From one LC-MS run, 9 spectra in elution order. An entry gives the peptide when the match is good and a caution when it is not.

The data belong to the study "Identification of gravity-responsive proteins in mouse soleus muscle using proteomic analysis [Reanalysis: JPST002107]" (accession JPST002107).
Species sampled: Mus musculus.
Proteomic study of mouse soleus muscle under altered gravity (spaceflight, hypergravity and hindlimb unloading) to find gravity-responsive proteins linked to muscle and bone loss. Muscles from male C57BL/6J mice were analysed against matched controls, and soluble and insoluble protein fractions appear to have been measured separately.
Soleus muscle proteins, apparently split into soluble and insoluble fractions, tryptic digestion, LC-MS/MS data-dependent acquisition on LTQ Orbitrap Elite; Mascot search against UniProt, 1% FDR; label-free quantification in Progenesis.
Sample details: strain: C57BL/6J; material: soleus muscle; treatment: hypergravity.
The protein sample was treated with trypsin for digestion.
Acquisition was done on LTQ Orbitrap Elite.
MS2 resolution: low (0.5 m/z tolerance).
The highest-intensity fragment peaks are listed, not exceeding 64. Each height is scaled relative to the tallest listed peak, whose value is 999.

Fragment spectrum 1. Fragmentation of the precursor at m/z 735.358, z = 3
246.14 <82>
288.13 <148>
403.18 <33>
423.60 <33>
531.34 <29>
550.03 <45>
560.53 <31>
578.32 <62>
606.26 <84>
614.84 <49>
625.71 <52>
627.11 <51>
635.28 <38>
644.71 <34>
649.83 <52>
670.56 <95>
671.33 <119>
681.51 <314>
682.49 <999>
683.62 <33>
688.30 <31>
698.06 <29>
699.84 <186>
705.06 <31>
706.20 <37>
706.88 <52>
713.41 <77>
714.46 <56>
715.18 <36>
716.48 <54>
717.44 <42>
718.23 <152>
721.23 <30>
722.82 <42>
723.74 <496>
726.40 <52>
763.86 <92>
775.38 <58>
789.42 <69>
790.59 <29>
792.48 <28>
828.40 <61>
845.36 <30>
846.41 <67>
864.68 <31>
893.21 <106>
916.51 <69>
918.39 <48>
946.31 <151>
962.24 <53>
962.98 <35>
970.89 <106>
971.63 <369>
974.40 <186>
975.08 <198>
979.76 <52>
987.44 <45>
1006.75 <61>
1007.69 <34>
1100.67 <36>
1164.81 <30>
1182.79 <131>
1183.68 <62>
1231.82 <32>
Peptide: no peptide assigned

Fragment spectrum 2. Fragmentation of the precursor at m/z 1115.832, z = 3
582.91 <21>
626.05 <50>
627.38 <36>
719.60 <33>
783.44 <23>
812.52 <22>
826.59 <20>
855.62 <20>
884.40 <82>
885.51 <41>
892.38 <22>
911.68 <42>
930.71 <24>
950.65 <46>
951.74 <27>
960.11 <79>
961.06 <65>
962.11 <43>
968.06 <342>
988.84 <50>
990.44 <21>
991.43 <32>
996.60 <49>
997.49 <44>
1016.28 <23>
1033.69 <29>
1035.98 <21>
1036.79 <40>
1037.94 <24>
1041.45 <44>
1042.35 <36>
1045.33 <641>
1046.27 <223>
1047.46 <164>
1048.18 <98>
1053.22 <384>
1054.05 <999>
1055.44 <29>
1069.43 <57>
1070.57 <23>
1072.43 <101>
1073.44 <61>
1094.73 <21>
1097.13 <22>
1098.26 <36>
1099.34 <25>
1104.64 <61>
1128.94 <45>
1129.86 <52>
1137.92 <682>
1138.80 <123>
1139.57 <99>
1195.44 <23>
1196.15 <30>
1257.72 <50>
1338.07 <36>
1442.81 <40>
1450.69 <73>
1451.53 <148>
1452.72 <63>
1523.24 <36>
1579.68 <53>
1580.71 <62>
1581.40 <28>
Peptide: GMP[+15.9949]GSP[+15.9949]GGP[+15.9949]GNDGKP[+15.9949]GPP[+15.9949]GSQGESGRP[+15.9949]GPPGPSGP[+15.9949]R
Conf.: outside chance
Other possibilities: GM[+15.9949]PGSP[+15.9949]GGP[+15.9949]GNDGKP[+15.9949]GPP[+15.9949]GSQGESGRP[+15.9949]GPP[+15.9949]GPSGPR - outside chance
Positional isomers that this scan does not fully resolve.
Assignments (first sequence):
* 950.65 = y10
* 911.68 = y19^2
* 960.11 = y20^2
* 988.84 = y21^2
* 1045.33 = y22^2
* 1137.92 = y24^2
* 1195.44 = y25^2
* 1053.22 = y34^3
* 1072.43 = b12
* 1257.72 = b14
* 951.74 = y10 iso1
* 1073.44 = b12 iso1

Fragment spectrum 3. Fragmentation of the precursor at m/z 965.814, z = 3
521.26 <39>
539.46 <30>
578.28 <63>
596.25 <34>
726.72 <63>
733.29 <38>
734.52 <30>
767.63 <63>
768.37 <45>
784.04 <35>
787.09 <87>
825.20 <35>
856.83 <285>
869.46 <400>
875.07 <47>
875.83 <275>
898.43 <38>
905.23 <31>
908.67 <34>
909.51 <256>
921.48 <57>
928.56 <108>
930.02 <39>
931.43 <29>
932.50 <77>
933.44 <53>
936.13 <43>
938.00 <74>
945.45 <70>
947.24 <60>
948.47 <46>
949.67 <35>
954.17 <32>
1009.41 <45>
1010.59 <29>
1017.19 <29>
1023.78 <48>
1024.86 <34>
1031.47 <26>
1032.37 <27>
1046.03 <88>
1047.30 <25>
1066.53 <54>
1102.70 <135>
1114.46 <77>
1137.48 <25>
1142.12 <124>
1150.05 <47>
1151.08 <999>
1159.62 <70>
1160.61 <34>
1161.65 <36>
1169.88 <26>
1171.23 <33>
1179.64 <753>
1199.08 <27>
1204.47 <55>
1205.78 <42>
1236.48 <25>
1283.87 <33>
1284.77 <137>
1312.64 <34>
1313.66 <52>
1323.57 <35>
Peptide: GLTGPIGPP[+15.9949]GPAGAP[+15.9949]GDKGEAGPSGPP[+15.9949]GPTGAR
Conf.: outside chance
Assignments:
* 768.37 = y8
* 1009.41 = y11
* 1066.53 = y12
* 1137.48 = y13
* 1323.57 = y15
* 784.04 = y17^2
* 856.83 = y29^3
* 875.83 = y30^3
* 909.51 = y31^3
* 539.46 = b6
* 596.25 = b7
* 1031.47 = b12
* 1159.62 = b14
* 787.09 = b18^2
* 521.26 = b6-H2O
* 578.28 = b7-H2O
* 1010.59 = y11 iso1
* 1160.61 = b14 iso1

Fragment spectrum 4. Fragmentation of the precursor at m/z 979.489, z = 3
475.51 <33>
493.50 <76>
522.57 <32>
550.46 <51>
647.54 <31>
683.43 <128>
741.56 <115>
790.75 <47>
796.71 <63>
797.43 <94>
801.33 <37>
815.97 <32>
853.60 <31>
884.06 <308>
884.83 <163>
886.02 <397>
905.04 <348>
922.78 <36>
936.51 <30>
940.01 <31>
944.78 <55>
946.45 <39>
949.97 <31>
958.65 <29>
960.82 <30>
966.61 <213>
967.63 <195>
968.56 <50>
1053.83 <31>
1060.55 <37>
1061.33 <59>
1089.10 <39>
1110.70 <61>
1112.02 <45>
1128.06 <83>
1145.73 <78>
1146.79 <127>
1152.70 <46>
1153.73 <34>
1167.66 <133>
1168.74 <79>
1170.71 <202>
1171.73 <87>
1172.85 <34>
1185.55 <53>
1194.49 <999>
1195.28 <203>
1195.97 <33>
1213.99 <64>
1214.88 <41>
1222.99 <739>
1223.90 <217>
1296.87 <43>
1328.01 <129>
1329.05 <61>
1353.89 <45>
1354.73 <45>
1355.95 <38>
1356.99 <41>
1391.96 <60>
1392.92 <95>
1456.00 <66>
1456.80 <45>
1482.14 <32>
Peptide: GPAGPIGPP[+15.9949]GPAGQP[+15.9949]GDKGEGGSP[+15.9949]GLP[+15.9949]GIAGPR
Conf.: favoured
Assignments:
* 683.43 = y7
* 853.60 = y9
* 966.61 = y10
* 1110.70 = y12
* 1167.66 = y13
* 1296.87 = y14
* 1353.89 = y15
* 741.56 = y16^2
* 884.06 = y19^2
* 1060.55 = y23^2
* 1089.10 = y24^2
* 1145.73 = y25^2
* 1194.49 = y26^2
* 1222.99 = y27^2
* 1328.01 = y29^2
* 1391.96 = y31^2
* 550.46 = b7
* 647.54 = b8
* 1170.71 = b14
* 1152.70 = b14-H2O
* 1168.74 = y13 iso1
* 1171.73 = b14 iso1
* 1354.73 = y15 iso1

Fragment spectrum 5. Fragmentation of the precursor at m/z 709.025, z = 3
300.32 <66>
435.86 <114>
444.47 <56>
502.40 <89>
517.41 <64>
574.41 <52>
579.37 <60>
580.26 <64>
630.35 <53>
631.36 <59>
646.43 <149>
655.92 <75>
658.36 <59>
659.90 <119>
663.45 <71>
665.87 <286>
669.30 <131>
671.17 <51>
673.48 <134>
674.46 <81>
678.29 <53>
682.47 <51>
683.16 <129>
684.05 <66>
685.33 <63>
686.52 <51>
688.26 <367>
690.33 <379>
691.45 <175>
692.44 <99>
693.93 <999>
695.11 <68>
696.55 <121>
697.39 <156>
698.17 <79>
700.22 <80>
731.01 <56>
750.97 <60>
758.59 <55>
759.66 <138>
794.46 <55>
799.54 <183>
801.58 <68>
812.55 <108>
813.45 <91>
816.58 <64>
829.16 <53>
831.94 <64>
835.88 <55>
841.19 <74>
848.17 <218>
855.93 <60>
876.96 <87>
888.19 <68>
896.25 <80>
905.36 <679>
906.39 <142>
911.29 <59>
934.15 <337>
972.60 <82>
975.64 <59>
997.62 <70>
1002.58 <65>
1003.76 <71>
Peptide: MK[+57.0215]NAYEESLDQLETLKR
Conf.: uncertain
Other possibilities: [+57.0215]-MKNAYEESLDQLETLKR - outside chance; M[+57.0215]KNAYEESLDQLETLKR - outside chance
Positional isomers that this scan does not fully resolve.
Assignments (first sequence):
* 517.41 = y4
* 646.43 = y5
* 759.66 = y6
* 1002.58 = y8
* 731.01 = y12^2
* 812.55 = y13^2
* 848.17 = y14^2
* 905.36 = y15^2
* 997.62 = y16^2
* 502.40 = b4
* 794.46 = b6

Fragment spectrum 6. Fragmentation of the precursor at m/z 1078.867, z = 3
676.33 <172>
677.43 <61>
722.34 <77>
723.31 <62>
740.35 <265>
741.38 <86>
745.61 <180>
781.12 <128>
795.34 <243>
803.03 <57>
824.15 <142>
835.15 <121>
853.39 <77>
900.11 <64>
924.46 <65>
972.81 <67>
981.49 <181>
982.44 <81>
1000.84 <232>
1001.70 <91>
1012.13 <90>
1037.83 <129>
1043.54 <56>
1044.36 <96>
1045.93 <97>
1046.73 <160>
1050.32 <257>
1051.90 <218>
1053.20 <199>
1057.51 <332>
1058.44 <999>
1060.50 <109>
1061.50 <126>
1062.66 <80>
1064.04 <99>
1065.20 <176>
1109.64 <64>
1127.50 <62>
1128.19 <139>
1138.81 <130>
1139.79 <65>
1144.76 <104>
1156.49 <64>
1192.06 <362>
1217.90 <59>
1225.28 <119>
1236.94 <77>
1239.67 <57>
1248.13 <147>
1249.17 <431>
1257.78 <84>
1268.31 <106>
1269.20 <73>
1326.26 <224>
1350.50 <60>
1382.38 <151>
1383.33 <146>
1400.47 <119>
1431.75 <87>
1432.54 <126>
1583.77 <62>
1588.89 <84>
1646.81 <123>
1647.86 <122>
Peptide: unassigned

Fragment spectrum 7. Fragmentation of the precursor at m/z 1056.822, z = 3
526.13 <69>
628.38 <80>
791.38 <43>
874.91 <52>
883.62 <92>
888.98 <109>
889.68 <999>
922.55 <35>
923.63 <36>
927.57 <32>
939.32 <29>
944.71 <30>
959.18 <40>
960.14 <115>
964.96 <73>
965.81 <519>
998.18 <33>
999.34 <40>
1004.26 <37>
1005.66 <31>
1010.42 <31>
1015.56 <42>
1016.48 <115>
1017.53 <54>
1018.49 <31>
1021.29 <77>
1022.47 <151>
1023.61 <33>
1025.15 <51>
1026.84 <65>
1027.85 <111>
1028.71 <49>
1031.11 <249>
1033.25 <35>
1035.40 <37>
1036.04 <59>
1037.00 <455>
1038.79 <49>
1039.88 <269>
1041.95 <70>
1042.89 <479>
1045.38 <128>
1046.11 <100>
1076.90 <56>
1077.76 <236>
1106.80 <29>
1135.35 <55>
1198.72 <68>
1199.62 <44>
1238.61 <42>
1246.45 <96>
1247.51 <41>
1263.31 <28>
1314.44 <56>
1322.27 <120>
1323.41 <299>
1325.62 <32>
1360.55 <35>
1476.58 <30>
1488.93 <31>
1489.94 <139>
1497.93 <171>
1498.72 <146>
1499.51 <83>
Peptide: C[+57.0215]DIDIRKDLYANNVMSGGTTMYPGIADR, carrying a sodium ion in place of a proton (+21.982 Da) at an undetermined site
Conf.: uncertain
Assignments:
* 628.38 = y6
* 791.38 = y7
* 1238.61 = y12
* 1325.62 = y13
* 1322.27 = y24^2
* 526.13 = b4
* 923.63 = b7
* 965.81 = b16^2
* 1497.93 = b27^2
* 883.62 = y17-H2O^2

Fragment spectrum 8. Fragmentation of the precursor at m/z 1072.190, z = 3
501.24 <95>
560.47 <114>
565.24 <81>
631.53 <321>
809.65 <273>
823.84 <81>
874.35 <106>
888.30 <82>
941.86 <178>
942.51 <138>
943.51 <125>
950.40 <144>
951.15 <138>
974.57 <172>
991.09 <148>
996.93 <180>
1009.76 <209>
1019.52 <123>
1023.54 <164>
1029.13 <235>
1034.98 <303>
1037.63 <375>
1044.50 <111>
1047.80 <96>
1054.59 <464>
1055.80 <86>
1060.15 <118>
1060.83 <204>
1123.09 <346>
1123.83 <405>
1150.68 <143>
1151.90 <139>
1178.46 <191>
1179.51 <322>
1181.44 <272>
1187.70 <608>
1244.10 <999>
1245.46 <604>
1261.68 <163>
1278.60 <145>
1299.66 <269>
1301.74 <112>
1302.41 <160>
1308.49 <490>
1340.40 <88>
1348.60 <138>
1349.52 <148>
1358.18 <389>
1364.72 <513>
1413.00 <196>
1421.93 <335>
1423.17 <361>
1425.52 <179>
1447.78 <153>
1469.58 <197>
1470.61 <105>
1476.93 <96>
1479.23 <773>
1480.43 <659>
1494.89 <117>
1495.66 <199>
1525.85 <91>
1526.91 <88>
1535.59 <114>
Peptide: EKNDLQLQ[+0.9840]VQAEAEGLADAEERC[+57.0215]DQLIK
Conf.: outside chance
Other possibilities: EKNDLQLQVQ[+0.9840]AEAEGLADAEERC[+57.0215]DQLIK - outside chance; EKNDLQLQVQAEAEGLADAEERC[+57.0215]DQ[+0.9840]LIK - outside chance
Positional isomers that this scan does not fully resolve.
Assignments (first sequence):
* 501.24 = y4
* 1261.68 = y10
* 631.53 = y10^2
* 1447.78 = y12
* 809.65 = y14^2
* 874.35 = y15^2
* 1009.76 = y18^2
* 1123.09 = y20^2
* 1187.70 = y21^2
* 1244.10 = y22^2
* 1308.49 = y23^2
* 1364.72 = y24^2
* 1479.23 = y26^2
* 1421.93 = b25^2
* 1044.50 = y8-NH3
* 1348.60 = b24-H2O^2
* 1525.85 = b27-H2O^2

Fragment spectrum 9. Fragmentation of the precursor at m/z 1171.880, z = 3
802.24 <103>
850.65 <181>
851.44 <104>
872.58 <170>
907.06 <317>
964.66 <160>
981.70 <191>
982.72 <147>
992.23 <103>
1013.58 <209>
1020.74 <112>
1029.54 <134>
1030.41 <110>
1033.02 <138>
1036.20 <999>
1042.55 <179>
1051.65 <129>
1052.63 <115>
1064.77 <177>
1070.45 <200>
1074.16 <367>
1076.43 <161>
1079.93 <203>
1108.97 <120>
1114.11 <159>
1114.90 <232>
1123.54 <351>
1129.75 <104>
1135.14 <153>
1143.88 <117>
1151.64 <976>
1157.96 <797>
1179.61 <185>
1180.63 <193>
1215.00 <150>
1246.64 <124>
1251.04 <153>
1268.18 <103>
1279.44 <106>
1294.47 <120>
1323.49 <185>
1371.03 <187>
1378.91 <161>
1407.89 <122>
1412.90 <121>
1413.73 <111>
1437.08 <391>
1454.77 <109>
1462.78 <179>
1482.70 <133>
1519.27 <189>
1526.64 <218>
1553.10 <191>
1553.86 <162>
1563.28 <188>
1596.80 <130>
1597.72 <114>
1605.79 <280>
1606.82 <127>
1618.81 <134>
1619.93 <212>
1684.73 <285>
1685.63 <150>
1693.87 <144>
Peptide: FRC[+57.0215]PETLFQPSFIGMESAGIHETTYNSIMK and a sodium ion in place of a proton (+21.982 Da), position not fixed by the fragments
Conf.: outside chance
Assignments:
* 1412.90 = y25^2
* 1051.65 = b8
* 1179.61 = b9
* 1135.14 = b20^2
* 1279.44 = b22^2
* 1618.81 = b28^2
* 1151.64 = a9
* 1605.79 = y28^2 or b13-H2O
* 1684.73 = b29^2 or y15-H2O